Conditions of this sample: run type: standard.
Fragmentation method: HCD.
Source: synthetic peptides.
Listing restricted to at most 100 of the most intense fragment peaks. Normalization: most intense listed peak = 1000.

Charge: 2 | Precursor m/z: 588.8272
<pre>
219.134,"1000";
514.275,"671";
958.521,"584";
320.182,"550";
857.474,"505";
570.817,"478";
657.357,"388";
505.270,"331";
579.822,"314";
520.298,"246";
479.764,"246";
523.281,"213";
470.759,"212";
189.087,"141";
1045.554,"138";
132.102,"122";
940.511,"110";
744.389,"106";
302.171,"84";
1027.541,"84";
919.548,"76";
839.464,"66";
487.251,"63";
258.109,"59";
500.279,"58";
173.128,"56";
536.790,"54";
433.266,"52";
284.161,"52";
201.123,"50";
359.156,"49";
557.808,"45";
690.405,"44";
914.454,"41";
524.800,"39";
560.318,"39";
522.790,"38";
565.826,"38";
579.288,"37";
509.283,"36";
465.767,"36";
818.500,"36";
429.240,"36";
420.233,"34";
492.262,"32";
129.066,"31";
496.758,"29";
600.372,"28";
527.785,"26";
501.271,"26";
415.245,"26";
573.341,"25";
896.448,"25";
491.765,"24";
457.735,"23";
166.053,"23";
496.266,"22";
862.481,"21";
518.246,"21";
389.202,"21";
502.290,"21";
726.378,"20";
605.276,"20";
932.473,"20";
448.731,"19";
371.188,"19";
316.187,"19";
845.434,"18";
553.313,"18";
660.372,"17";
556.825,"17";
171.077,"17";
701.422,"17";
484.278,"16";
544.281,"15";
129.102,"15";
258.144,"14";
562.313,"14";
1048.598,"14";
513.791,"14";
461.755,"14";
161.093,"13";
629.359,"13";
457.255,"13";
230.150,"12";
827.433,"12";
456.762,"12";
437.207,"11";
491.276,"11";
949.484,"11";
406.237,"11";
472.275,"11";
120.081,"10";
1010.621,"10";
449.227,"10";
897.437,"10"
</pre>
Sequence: AGETKGISITSI
Confidence in the match: 99%
Calculated mass: 1175.6398 Da
Error: +0.1 ppm
Cleavages seen: 10 of 11
Precursor neutral mass: 1175.640 Da
Assigned peaks: 129.066 -> b2, 132.102 -> y1, 161.093 -> int. TS-CO, 171.077 -> int. TS-H2O, 189.087 -> int. TS, 201.123 -> y2-H2O, 219.134 -> y2, 230.150 -> int. TK, 258.109 -> b3, 258.144 -> int. GIS, 302.171 -> y3-H2O, 320.182 -> y3, 359.156 -> b4, 389.202 -> int. SITS, 420.233 -> b9-H2O²⁺, 429.240 -> b9²⁺, 433.266 -> y4, 470.759 -> b10-H2O²⁺, 479.764 -> b10²⁺, 487.251 -> b5, 502.290 -> y5-H2O, 514.275 -> b11-H2O²⁺, 520.298 -> y5, 523.281 -> b11²⁺, 524.800 -> y10²⁺, 553.313 -> y11²⁺, 579.822 -> precursor-H2O²⁺, 629.359 -> a7, 657.357 -> b7, 690.405 -> y7, 726.378 -> b8-H2O, 744.389 -> b8, 818.500 -> y8, 839.464 -> b9-H2O, 857.474 -> b9, 919.548 -> y9, 940.511 -> b10-H2O, 958.521 -> b10, 1027.541 -> b11-H2O, 1045.554 -> b11, 1048.598 -> y10
Probably mixed in: PKFSISPDSLS, 2+, precursor 589.31. Ions: 518.246 -> y5, 573.341 -> b5, 605.276 -> y6, 660.372 -> b6